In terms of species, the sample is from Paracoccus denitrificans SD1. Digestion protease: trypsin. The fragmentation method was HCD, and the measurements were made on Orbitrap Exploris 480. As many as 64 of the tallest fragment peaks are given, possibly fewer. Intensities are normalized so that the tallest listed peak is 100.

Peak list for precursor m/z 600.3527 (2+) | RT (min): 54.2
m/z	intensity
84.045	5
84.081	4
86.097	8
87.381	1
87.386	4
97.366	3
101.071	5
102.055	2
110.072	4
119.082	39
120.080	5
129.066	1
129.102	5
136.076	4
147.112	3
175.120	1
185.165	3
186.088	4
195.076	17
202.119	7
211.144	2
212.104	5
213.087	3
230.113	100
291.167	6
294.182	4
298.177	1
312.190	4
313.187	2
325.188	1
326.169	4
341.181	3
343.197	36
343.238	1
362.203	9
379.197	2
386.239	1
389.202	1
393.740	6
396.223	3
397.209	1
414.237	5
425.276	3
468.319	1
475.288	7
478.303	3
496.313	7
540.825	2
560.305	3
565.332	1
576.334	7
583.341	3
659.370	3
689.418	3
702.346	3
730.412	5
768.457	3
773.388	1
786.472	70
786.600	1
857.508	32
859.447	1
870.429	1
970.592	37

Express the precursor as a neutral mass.
With 1.00728 as the proton mass, (m/z − 1.00728) × 2 = 1198.691 Da.

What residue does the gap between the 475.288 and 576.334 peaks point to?
They sit 101.046 apart, and that matches threonine (T) (residue mass 101.048).

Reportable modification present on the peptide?
No modifications to list.

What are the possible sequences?
TQLAPLTLASGK
ID confidence: very high, 99%

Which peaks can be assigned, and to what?
84.045 is imm. Q-NH3; 84.081 is imm. K-NH3; 86.097 is imm. L/I; 101.071 is imm. Q; 129.102 is y1-H2O; 147.112 is y1; 202.119 is a2; 211.144 is int(PL); 212.104 is b2-H2O; 213.087 is b2-NH3; 230.113 is b2; 291.167 is y3; 294.182 is int(PLT-H2O); 312.190 is int(PLT); 313.187 is int(QLA); 325.188 is b3-H2O; 326.169 is b3-NH3; 343.197 is b3; 362.203 is y4; 386.239 is a4; 393.740 is y8++; 396.223 is b4-H2O; 397.209 is b4-NH3; 414.237 is b4; 425.276 is int(PLTL); 475.288 is y5; 496.313 is int(PLTLA); 540.825 is y11-H2O++; 576.334 is y6; 583.341 is int(PLTLAS); 689.418 is y7; 768.457 is y8-H2O; 786.472 is y8; 857.508 is y9; 970.592 is y10

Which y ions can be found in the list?
y1, y3, y4, y5, y6, y7, y8, y9 and y10.